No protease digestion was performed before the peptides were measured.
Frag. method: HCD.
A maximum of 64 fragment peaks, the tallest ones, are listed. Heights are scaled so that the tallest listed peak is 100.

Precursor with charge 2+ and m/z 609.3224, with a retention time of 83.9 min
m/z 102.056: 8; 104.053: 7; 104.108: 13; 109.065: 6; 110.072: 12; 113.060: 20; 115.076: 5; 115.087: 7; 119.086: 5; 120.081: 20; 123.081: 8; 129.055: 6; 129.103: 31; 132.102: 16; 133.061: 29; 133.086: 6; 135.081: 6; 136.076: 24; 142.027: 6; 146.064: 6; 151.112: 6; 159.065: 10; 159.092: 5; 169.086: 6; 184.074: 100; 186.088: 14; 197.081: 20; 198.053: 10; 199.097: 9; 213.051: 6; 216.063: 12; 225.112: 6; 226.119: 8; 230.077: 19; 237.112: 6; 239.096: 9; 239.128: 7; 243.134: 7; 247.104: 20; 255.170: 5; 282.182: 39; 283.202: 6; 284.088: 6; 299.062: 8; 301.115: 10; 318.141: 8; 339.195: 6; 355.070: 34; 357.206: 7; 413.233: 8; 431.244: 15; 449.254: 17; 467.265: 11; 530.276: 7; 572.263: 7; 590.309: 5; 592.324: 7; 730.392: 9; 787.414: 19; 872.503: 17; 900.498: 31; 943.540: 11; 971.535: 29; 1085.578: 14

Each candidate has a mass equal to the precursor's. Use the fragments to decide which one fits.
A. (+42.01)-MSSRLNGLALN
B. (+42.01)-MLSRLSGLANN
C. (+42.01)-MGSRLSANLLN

Option B: (+42.01)-MLSRLSGLANN.

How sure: very high
Matched peaks: 133.06 = y1 | 247.10 = y2 | 318.14 = y3 | 530.28 = b4 | 730.39 = b6 | 787.41 = b7 | 900.50 = b8 | 971.54 = b9 | 1085.58 = b10 | 230.08 = y2-NH3 | 301.12 = y3-NH3 | 146.06 = a1 | 872.50 = a8 | 943.54 = a9 | 104.05 = imm. M